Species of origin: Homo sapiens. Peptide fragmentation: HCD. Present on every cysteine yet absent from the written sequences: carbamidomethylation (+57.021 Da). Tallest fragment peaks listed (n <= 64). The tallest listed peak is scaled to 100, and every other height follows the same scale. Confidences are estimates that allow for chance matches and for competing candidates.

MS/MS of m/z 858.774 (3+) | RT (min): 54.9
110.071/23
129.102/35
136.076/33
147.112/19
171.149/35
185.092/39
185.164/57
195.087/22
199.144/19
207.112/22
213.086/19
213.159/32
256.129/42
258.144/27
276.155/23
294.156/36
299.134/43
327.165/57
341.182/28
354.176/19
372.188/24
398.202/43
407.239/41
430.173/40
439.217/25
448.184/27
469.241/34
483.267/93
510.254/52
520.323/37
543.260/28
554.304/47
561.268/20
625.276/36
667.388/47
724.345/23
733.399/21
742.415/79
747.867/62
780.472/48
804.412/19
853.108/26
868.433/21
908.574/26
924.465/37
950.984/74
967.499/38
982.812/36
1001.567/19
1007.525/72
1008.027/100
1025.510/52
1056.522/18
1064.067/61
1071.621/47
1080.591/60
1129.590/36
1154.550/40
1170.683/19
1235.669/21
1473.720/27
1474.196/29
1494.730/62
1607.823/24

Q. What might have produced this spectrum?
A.
1. GGTTMIIGHVLPDKETSLVDAYEK: very high, 99%

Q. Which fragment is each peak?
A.
147.112,y1
276.155,y2
439.217,y3
510.254,y4
625.276,y5
724.345,y6
924.465,y8
1025.510,y9
1154.550,y10
1494.730,y13
747.867,y13^2
1607.823,y14
804.412,y14^2
950.984,y17^2
1007.525,y18^2
1064.067,y19^2
1129.590,y20^2
448.184,b5
561.268,b6
868.433,b9
967.499,b10
1080.591,b11
129.102,y1-H2O
258.144,y2-H2O
299.134,b4-H2O
430.173,b5-H2O
543.260,b6-H2O
185.092,int(PD-CO)
185.164,int(VL-CO)
195.087,int(GH)
213.086,int(PD)
213.159,int(VL)
294.156,int(GHV)
341.182,int(PDK)
407.239,int(IGHV)
110.071,imm. H
136.076,imm. Y
1008.027,y18^2 iso1

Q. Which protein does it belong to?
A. Dihydropyrimidinase-related protein 5 (DPYSL5, Q9BPU6), residues 92 to 115.